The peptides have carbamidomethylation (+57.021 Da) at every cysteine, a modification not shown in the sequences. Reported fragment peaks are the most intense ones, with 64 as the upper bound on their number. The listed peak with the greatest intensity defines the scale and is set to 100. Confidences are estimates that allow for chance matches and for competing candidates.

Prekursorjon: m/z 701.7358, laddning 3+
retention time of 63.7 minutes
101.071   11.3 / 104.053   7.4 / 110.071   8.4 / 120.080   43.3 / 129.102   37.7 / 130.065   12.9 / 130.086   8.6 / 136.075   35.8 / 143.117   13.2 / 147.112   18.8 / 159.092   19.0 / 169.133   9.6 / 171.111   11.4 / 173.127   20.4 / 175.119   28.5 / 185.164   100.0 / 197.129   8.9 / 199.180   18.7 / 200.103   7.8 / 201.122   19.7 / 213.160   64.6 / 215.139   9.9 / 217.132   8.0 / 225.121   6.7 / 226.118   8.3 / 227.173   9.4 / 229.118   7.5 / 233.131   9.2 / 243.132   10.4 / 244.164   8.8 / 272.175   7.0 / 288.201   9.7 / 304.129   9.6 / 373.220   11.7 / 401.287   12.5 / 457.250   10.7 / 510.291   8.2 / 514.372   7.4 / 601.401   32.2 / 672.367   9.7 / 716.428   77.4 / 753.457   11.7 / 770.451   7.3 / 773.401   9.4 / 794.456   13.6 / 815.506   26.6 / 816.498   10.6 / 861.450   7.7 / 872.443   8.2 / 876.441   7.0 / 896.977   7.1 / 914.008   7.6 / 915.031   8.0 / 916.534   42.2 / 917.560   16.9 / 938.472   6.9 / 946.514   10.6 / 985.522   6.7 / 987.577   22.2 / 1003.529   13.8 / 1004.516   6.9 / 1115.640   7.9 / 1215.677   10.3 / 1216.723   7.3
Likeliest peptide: LVVGM(+15.99)PFKDLATVDSILLR, probability 0.99
Mods: oxidation on M5
Calculated monoisotopic mass: 2102.1809 Da
Share of listed intensity explained: 58%
Cleavages seen: 13 of 18
Observed mass: 2102.186 Da
What each peak is: {"104.053": "imm(M)", "120.080": "imm(F)", "173.127": "int TV-CO", "175.119": "y1", "185.164": "a2", "199.180": "int IL-CO", "201.122": "int TV", "213.160": "b2", "227.173": "int IL", "229.118": "int DL", "288.201": "y2", "373.220": "int PFK", "401.287": "y3", "514.372": "y4", "601.401": "y5", "672.367": "int PFKDLA", "716.428": "y6", "794.456": "y14 2+", "815.506": "y7", "916.534": "y8", "985.522": "b9-H2O", "987.577": "y9", "1003.529": "b9", "1215.677": "y11"}

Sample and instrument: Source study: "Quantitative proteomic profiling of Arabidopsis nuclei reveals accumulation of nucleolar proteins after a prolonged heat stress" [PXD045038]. Taxon: Arabidopsis thaliana. The sample: strain: Col-0; material: seedling nuclei; time: 15-day-old seedlings; medium: MS medium with 1% sucrose; extract: nuclear protein extract. Digestion protease: trypsin. For these measurements the instrument was Q Exactive Plus.